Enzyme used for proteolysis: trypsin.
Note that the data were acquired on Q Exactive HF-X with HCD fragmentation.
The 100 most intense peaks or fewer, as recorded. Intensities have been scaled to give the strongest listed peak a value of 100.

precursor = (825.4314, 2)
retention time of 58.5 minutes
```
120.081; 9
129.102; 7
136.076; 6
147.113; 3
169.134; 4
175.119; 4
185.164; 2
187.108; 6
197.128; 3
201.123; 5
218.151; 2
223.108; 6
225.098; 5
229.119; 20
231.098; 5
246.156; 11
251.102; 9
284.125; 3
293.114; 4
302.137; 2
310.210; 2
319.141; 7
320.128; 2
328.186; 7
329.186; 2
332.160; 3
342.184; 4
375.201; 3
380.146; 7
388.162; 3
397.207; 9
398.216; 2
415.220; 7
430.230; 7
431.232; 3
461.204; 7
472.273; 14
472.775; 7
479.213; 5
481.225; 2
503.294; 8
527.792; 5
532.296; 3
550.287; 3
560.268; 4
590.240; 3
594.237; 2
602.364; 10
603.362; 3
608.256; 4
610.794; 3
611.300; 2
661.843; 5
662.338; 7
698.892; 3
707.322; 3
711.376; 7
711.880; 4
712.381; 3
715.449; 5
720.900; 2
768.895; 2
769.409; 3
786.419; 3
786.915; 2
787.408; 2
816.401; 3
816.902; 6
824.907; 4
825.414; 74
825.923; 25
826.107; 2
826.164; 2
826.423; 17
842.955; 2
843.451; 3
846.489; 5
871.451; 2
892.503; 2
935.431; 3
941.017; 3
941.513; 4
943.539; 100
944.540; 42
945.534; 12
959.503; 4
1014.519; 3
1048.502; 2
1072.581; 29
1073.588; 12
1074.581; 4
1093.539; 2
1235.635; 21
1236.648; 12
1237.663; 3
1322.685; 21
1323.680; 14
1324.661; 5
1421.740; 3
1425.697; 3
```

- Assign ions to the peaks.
  175.119	y1 +R
246.156	y2 +A
375.201	y3 +E
503.294	y4 +K
602.364	y5 +V
715.449	y6 +I
846.489	y7 +M
943.539	y8 +P
472.273	y8²⁺
1072.581	y9 +E
1235.635	y10 +Y
1322.685	y11 +S
661.843	y11²⁺
1421.740	y12 +V
711.376	y12²⁺
768.895	y13²⁺ +D
229.119	b2 +LD
328.186	b3 +V
415.220	b4 +S
707.322	b6 +YE
1048.502	b9 +PMI
527.792	y9-H2O²⁺
397.207	b4-H2O
560.268	b5-H2O
201.123	a2
187.108	VS internal
223.108	SY-CO internal
251.102	SY internal
284.125	DVS-H2O internal
293.114	YE internal
302.137	DVS internal
342.184	PMI internal
380.146	SYE internal
479.213	VSYE internal
136.076	Imm-Y
329.186	b3+i
472.775	y8²⁺+i
603.362	y5+i
662.338	y11²⁺+i
711.880	y12²⁺+i
712.381	y12²⁺+2i
944.540	y8+i
1073.588	y9+i
1236.648	y10+i
1323.680	y11+i

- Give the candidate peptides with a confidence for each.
  LDVSYEPMIVKEAR, very high

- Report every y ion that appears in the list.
  y1, y2, y3, y4, y5, y6, y7, y8, y9, y10, y11, y12 and y13.